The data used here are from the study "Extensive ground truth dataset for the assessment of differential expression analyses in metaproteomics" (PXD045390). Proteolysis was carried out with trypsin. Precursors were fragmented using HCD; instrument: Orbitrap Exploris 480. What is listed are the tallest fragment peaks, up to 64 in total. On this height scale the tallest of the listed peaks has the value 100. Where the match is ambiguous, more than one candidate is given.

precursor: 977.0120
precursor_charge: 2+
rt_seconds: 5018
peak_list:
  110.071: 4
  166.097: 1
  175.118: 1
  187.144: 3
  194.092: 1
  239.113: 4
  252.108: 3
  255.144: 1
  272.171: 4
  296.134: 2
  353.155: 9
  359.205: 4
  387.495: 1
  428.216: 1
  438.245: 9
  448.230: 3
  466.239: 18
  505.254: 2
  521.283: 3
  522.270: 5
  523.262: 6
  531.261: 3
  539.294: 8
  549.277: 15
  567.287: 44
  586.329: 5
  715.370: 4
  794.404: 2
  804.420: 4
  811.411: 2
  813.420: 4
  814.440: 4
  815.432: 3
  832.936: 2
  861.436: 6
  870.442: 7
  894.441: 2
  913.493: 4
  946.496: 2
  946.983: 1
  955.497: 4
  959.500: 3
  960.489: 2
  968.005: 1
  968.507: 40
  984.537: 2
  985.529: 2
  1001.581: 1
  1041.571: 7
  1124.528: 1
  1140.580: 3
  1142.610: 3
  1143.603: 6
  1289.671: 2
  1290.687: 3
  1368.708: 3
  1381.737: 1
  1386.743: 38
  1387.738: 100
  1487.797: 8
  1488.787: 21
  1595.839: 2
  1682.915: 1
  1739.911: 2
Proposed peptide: TIGGHTPFTGAVVENLSPR (confidence 0.99)
Chemical formula: C86H137N25O27
Monoisotopic mass: 1952.0116 Da
Matched intensity: 59%
Bonds covered: 13 of 18
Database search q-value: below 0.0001
Precursor neutral mass: 1952.009 Da
Peaks accounted for:
- 567.287: b6
- 968.507: p-17^2+
- 1386.743: y13
- 466.239: b5
- 549.277: b6-18
- 438.245: a5
- 353.155: int(GGHT)
- 1487.797: y14
- 539.294: a6
- 1041.571: y10
- 861.436: y17-17^2+
- 586.329: y5
- 239.113: int(HT)
- 913.493: y8
- 110.071: immonium H
- 814.440: y7
- 272.171: y2
- 804.420: y15-17^2+
- 359.205: y3
- 715.370: y6
- 1142.610: y11
- 187.144: a2
- 448.230: b5-18
- 252.108: int(GGH)
- 1368.708: y13-18
- 521.283: y10^2+
- 832.936: y16-17^2+
- 296.134: int(GHT)
- 1289.671: y12
- 811.411: b8
- 894.441: b9-18
- 984.537: y9
- 968.005: p-18^2+
- 255.144: y2-17
- 175.118: y1